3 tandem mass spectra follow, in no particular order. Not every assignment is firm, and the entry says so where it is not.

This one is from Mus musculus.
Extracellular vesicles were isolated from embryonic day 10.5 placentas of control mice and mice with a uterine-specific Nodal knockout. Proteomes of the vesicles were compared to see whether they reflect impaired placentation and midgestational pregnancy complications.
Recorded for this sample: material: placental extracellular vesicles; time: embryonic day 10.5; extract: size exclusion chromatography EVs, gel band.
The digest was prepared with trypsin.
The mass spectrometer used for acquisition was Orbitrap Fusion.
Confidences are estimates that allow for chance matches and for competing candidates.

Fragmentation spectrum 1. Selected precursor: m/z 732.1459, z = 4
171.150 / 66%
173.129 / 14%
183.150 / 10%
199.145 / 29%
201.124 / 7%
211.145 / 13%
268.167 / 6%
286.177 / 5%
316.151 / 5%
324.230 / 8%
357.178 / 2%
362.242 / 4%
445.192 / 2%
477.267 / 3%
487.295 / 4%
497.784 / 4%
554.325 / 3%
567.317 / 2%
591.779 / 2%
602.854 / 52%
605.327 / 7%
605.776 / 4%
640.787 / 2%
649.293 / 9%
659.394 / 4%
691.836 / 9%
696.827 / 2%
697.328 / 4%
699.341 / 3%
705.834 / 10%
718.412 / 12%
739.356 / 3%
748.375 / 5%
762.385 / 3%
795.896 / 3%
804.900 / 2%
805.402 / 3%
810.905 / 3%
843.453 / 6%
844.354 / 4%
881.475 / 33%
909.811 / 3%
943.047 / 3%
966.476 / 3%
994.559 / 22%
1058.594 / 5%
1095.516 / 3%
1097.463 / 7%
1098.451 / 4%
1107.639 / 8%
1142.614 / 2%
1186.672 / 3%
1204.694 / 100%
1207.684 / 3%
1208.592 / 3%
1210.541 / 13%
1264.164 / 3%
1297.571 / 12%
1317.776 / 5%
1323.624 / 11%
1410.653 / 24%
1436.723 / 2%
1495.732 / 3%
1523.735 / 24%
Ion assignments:
y3 +SKK	362.242
y4 +D	477.267
y5 +Q	605.327
y6 +I	718.412
y7 +Y	881.475
y8 +L	994.559
y8^2	497.784
y9 +L	1107.639
y9^2	554.325
y10 +P	1204.694
y10^2	602.854
y11 +I	1317.776
y11^2	659.394
y16^2	943.047
y21^2	1264.164
y23^3 +SL	909.811
b2 +VV	199.145
b3 +S	286.177
b14^2	804.900
y10-18	1186.672
b3-18	268.167
b7-18	739.356
b14-18^2	795.896
a2	171.150
internal-SL-28	173.129
internal-PL-28	183.150
internal-SL	201.124
internal-PL	211.145
internal-SLD	316.151
internal-LIP	324.230
internal-IQD	357.178
internal-SLDE	445.192
internal-PLLY	487.295
b14^2 13C	805.402
Best candidate: VVSLDENFHPLN[+0.9840]ELIPLLYIQDSKK, 0.75 or VVSLDEN[+0.9840]FHPLNELIPLLYIQDSKK, 0.15
The doubt is over which residue is modified.

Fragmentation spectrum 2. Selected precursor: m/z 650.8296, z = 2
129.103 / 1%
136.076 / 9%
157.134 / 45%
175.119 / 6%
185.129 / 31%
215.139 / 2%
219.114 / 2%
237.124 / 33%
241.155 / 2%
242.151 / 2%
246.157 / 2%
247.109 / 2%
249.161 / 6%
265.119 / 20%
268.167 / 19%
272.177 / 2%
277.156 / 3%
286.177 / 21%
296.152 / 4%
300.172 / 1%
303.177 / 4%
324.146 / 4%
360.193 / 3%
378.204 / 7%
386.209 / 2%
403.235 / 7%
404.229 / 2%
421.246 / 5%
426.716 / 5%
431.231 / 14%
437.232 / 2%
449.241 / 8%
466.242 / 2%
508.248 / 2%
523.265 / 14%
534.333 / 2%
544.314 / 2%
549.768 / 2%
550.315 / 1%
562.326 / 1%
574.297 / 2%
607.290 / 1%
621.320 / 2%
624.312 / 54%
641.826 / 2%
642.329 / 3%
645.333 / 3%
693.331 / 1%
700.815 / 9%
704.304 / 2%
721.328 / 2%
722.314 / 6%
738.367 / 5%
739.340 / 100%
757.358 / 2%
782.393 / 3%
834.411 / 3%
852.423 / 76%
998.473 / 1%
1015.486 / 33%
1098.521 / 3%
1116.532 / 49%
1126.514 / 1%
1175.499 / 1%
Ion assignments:
y1 +R	175.119
y2 +Q	303.177
y3 +Y	466.242
y4 +G	523.265
y5 +T	624.312
y6 +N[+0.9840]	739.340
y7 +L	852.423
y7^2	426.716
y8 +Y	1015.486
y8^2	508.248
y9 +T	1116.532
b2 +AI	185.129
b3 +T	286.177
b4 +Y	449.241
b5 +L	562.326
b9	998.473
y5-17	607.290
y6-18	721.328
y6-17	722.314
y7-18	834.411
y9-18	1098.521
y9-18^2	549.768
b3-18	268.167
b4-18	431.231
b5-18	544.314
a2	157.134
a4	421.246
a5	534.333
p-18^2	641.826
internal-IT	215.139
internal-TY-28	237.124
internal-TY-18	247.109
internal-YL-28	249.161
internal-TY	265.119
internal-YL	277.156
internal-ITY-18	360.193
internal-ITY	378.204
imm Y	136.076
Best candidate: AITYLN[+0.9840]TGYQR, 0.99

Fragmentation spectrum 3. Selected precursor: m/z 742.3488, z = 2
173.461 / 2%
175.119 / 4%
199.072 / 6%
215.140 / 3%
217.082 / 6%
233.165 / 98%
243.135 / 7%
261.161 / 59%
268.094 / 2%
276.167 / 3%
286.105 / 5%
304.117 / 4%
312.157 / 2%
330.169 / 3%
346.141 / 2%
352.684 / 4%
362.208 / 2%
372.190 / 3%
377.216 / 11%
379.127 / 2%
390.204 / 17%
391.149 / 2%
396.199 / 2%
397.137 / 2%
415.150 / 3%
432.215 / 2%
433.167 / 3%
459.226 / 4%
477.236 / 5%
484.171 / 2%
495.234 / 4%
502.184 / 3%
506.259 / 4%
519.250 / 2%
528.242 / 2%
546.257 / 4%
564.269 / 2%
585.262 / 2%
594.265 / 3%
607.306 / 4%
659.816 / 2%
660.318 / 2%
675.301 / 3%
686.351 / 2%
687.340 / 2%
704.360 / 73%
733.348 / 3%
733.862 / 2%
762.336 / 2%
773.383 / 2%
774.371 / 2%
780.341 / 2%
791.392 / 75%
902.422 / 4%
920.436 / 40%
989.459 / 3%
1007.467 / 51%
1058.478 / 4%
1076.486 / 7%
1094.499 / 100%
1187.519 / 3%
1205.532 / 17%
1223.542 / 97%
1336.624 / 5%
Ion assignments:
y1 +R	175.119
y2 +T	276.167
y3 +T	377.216
y4 +E	506.259
y5 +T	607.306
y6 +P	704.360
y6^2	352.684
y7 +S	791.392
y7^2	396.199
y8 +E	920.436
y9 +S	1007.467
y10 +S	1094.499
y11 +E	1223.542
y12 +L	1336.624
b2 +FL	261.161
b3 +E	390.204
b4 +S	477.236
b5 +S	564.269
b7 +ES	780.341
y6-18	686.351
y7-18	773.383
y7-17	774.371
y8-18	902.422
y9-18	989.459
y9-18^2	495.234
y10-18	1076.486
y11-18	1205.532
y12-18^2	659.816
b3-18	372.190
b4-18	459.226
b5-18	546.257
b6-18	675.301
b7-18	762.336
a2	233.165
a3	362.208
p-18^2	733.348
internal-ES-18	199.072
internal-LE-28	215.140
internal-ES	217.082
internal-LE	243.135
internal-ESS-18	286.105
internal-ESS	304.117
internal-LES-18	312.157
internal-LES	330.169
internal-SSES	391.149
y12-18^2 13C	660.318
p-18^2 13C	733.862
Best candidate: FLESSESPTETTR, 0.99